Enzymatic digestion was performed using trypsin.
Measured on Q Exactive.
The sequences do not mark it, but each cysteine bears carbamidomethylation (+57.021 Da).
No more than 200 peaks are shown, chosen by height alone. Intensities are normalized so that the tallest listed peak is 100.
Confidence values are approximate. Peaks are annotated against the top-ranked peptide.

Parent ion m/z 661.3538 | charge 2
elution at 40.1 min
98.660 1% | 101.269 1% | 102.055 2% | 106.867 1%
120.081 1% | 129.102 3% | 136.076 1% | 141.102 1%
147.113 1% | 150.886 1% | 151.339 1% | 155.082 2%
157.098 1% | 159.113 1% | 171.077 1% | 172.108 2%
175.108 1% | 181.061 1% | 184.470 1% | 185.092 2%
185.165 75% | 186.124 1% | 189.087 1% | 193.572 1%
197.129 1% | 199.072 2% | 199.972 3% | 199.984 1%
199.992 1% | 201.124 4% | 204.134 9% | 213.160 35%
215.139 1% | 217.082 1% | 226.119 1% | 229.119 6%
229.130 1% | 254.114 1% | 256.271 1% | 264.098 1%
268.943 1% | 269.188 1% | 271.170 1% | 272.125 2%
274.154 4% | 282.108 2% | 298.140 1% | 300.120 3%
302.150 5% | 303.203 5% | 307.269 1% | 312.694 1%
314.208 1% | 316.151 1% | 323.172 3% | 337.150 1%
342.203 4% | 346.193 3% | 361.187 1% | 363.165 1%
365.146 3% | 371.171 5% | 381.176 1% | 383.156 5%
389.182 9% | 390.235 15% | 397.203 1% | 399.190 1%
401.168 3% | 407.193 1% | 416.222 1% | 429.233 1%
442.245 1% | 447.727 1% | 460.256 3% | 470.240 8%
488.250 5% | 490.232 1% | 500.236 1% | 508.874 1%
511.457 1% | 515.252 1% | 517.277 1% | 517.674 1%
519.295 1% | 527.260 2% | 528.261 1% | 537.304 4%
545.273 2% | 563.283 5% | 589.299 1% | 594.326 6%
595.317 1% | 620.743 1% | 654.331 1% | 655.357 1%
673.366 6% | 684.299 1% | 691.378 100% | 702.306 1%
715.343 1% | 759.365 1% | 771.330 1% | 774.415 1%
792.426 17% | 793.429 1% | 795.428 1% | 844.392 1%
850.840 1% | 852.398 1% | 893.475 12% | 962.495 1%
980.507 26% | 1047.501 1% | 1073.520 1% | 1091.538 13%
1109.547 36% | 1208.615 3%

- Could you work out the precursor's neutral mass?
  1320.693 Da, which is the difference m/z − 1.00728 multiplied by 2.

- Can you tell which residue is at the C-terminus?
  Lysine, symbol K.

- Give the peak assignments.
  * 691.378 = y7
* 185.165 = a2
* 1109.547 = y11
* 213.160 = b2
* 980.507 = y10
* 792.426 = y8
* 390.235 = y4
* 1091.538 = y11-H2O
* 893.475 = y9
* 204.134 = y2
* 389.182 = PGFS internal
* 229.119 = VE internal
* 673.366 = y7-H2O
* 594.326 = y6
* 488.250 = PGFSV internal
* 303.203 = y3
* 302.150 = PGF internal
* 537.304 = y5
* 342.203 = b3
* 201.124 = VE-CO internal
* 346.193 = y7^2
* 129.102 = y1-H2O
* 1208.615 = y12
* 155.082 = PG internal
* 545.273 = PGFSVG internal
* 199.072 = ES-H2O internal
* 102.055 = immonium E
* 774.415 = y8-H2O
* 962.495 = y10-H2O
* 316.151 = VES internal
* 147.113 = y1
* 186.124 = y2-H2O
* 189.087 = ST internal
* 171.077 = ST-H2O internal
* 429.233 = b4
* 217.082 = ES internal
* 314.208 = a3
* 120.081 = immonium F
* 157.098 = VG internal
* 519.295 = y5-H2O
* 298.140 = VES-H2O internal
* 793.429 = y8 isotope

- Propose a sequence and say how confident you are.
  1. IVESTTPGFSVGK (99%)

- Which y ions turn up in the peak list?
  y1, y2, y3, y4, y5, y6, y7, y8, y9, y10, y11 and y12.